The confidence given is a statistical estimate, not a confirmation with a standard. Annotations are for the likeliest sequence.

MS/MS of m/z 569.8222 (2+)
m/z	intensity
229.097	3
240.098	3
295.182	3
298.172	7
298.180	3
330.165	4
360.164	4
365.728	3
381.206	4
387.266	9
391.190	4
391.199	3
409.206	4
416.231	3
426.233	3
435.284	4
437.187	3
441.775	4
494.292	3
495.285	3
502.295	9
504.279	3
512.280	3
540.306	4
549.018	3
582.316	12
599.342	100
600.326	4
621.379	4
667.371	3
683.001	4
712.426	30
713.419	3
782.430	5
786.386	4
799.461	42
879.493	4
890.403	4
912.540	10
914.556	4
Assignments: 387.27 (y3), 502.30 (y4), 599.34 (y5), 712.43 (y6), 799.46 (y7), 912.54 (y8), 540.31 (b5), 582.32 (y5-NH3), 782.43 (y7-NH3), 409.21 (b4-H2O), 298.17 (int(PLS))
Peptide: EPLSLPDVLR (99%)
PTMs: none
Formula: C51H87N13O16
Calculated mass: 1137.6394 Da
Precursor mass error: -8.4 ppm
Cleavages seen: 6 of 9

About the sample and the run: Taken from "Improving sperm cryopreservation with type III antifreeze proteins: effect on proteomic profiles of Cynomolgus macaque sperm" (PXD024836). Conditions of this sample: organism: Macaca fascicularis; material: sperm. The protein sample was treated with trypsin for digestion. The measurements were made on timsTOF Pro.